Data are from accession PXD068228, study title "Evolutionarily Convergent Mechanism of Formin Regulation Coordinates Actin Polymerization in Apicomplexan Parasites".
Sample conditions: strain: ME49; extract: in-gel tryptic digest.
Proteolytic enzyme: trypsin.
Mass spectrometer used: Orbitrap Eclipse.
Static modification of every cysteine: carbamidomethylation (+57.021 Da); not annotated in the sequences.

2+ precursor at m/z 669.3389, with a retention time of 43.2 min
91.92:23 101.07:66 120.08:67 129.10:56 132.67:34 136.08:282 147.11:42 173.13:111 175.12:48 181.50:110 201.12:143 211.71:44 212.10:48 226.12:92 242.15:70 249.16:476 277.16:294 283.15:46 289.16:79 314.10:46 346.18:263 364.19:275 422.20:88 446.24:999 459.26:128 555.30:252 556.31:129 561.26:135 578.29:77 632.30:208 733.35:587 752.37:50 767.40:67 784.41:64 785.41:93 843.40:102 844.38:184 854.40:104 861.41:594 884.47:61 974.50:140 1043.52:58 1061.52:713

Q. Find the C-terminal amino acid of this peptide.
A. The residue is arginine (R).

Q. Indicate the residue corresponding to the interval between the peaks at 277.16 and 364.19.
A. The gap is 87.03, which matches serine (S), residue mass 87.03.

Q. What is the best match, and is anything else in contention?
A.
  LYSLQTADPSSR - 99%

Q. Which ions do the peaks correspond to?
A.
101.07	imm. Q
136.08	imm. Y
173.13	internal-SL-CO
175.12	y_1
201.12	internal-SL
242.15	internal-LQ
249.16	a_2
277.16	b_2
346.18	b_3-H2O
364.19	b_3
422.20	y_8-H2O++
446.24	y_4
459.26	b_4-H2O
561.26	y_5
632.30	y_6
733.35	y_7
843.40	y_8-H2O
844.38	y_8-NH3
861.41	y_8
974.50	y_9
1043.52	y_10-H2O
1061.52	y_10